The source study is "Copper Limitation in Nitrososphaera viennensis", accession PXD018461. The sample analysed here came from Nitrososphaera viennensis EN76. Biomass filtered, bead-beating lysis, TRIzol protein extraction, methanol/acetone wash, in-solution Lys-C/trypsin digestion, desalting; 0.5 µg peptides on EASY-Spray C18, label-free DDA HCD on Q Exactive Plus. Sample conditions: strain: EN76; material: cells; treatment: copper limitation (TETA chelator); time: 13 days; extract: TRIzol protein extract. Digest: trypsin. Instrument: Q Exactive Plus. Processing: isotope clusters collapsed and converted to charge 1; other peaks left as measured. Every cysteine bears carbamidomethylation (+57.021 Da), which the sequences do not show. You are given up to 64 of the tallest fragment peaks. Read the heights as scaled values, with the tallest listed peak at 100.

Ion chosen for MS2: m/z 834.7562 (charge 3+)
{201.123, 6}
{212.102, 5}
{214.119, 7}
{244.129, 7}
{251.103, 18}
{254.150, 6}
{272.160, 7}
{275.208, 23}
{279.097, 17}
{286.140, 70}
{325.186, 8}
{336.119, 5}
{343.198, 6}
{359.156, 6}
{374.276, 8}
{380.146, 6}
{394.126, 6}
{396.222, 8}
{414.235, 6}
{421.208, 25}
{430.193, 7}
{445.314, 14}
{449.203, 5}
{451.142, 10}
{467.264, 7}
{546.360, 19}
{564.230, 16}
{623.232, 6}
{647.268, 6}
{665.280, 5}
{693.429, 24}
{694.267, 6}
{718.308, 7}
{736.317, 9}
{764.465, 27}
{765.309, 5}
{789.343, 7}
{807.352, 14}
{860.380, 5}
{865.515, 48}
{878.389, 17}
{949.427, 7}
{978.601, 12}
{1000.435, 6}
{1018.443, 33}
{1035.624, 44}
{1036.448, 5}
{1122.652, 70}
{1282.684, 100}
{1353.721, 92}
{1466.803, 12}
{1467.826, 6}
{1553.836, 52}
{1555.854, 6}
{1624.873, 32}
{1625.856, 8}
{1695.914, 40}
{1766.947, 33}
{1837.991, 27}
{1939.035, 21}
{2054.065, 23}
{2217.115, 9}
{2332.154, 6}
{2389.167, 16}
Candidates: {"LGDYDTAAAASLACSGLTAFTAVKK": 0.99}
Mods: only the fixed ones; Mass error: -0.2 ppm; Share of listed intensity explained: 92%; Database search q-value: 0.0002; From protein: NAD-dependent alcohol dehydrogenase (adh2, A0A060HK42); Neutral mass: 2501.247 Da
What each peak is:
  275.208 y2 +KK
  374.276 y3 +V
  445.314 y4 +A
  546.360 y5 +T
  693.429 y6 +F
  764.465 y7 +A
  865.515 y8 +T
  978.601 y9 +L
  1035.624 y10 +G
  1122.652 y11 +S
  1282.684 y12 +C
  1353.721 y13 +A
  1466.803 y14 +L
  1553.836 y15 +S
  1624.873 y16 +A
  1695.914 y17 +A
  1766.947 y18 +A
  1837.991 y19 +A
  1939.035 y20 +T
  2054.065 y21 +D
  2217.115 y22 +Y
  2332.154 y23 +D
  2389.167 y24 +G
  286.140 b3 +LGD
  449.203 b4 +Y
  564.230 b5 +D
  665.280 b6 +T
  736.317 b7 +A
  807.352 b8 +A
  878.389 b9 +A
  949.427 b10 +A
  647.268 b6-H2O
  718.308 b7-H2O
  789.343 b8-H2O
  860.380 b9-H2O
  1018.443 b11-H2O
  421.208 a4
  201.123 int. SL
  214.119 int. AAA
  244.129 int. TAA
  251.103 int. DY-CO
  254.150 int. ASL-H2O
  272.160 int. ASL
  279.097 int. DY
  336.119 int. GDY
  343.198 int. AASL
  359.156 int. DTAA
  380.146 int. YDT
  394.126 int. DYD